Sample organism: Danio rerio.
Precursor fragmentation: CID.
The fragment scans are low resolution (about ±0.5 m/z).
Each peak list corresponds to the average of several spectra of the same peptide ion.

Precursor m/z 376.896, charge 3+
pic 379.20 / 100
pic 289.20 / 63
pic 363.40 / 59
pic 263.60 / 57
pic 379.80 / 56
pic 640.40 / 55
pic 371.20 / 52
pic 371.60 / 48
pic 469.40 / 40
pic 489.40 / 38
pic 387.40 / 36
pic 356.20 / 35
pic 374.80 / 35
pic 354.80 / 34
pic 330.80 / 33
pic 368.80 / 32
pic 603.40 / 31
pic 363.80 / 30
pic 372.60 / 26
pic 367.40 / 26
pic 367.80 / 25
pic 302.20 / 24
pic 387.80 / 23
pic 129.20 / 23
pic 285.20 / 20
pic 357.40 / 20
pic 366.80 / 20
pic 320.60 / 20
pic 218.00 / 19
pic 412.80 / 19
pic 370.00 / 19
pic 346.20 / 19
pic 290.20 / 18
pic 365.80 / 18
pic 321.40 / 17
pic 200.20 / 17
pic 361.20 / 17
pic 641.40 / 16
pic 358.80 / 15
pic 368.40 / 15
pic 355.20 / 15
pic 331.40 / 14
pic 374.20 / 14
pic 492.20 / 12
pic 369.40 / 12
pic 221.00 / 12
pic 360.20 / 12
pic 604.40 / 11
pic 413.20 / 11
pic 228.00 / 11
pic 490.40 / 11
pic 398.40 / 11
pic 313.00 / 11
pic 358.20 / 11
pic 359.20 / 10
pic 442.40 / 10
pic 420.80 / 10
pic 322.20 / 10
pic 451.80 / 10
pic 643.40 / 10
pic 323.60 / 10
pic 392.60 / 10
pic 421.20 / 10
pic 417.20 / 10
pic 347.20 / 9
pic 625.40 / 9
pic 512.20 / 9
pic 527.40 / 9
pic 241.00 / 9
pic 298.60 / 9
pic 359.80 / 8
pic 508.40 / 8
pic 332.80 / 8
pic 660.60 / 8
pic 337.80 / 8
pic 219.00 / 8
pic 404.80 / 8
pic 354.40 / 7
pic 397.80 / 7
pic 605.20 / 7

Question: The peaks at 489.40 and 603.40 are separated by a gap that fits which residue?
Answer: It works out to 114.00, which fits asparagine (N) (residue mass 114.04).

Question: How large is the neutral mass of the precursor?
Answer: Evaluating 3 × (m/z − 1.00728) gives 1127.666 Da.

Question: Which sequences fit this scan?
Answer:
1) KVQIGNISAAK, 99%

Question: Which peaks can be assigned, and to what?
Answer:
* 289.20 = y3 +AAK
* 489.40 = y5 +IS
* 603.40 = y6 +N
* 302.20 = y6^2
* 330.80 = y7^2 +G
* 387.40 = y8^2 +I
* 356.20 = b3 +KVQ
* 469.40 = b4 +I
* 263.60 = b5^2 +G
* 640.40 = b6 +N
* 420.80 = b8^2 +IS
* 200.20 = a2 or y2-H2O
* 371.20 = precursor-H2O^3
* 490.40 = y5 M+1
* 604.40 = y6 M+1
* 641.40 = b6 M+1

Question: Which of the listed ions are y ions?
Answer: y3, y5, y6, y7 and y8.

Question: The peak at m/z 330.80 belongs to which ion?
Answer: The peak at m/z 330.80 is assigned to y7^2, which represents the last 7 residues (GNISAAK), charge 2+.